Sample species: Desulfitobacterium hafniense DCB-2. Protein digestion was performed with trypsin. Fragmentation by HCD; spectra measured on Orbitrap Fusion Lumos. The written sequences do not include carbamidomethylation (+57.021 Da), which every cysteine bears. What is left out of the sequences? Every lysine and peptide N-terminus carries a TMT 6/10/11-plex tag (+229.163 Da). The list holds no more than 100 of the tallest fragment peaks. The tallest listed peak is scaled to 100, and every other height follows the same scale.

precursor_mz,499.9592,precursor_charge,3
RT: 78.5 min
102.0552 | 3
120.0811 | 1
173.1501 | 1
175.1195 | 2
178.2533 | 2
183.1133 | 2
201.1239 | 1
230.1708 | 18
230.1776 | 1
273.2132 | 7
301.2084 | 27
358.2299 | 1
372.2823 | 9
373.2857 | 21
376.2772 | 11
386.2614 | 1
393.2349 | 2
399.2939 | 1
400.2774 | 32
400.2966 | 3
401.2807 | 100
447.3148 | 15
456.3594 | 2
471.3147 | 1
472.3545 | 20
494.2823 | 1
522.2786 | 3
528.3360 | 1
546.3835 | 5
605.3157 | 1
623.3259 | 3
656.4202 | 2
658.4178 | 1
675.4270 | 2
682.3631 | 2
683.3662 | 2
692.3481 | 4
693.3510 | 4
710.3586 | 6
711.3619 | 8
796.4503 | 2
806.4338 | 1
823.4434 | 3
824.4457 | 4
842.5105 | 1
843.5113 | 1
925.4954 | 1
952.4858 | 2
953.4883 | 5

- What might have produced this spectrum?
  YETSLEVAK
Confidence in the match: 0.99

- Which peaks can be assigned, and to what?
  102.0552 = immonium E; 230.1708 = intact tag; 376.2772 = y(1); 393.2349 = b(1); 447.3148 = y(2); 494.2823 = precursor-NH3 3+; 522.2786 = b(2); 546.3835 = y(3); 605.3157 = b(3)-H2O; 623.3259 = b(3); 675.4270 = y(4); 682.3631 = a(4); 692.3481 = b(4)-H2O; 710.3586 = b(4); 823.4434 = b(5); 952.4858 = b(6)

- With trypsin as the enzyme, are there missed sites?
  The peptide contains none.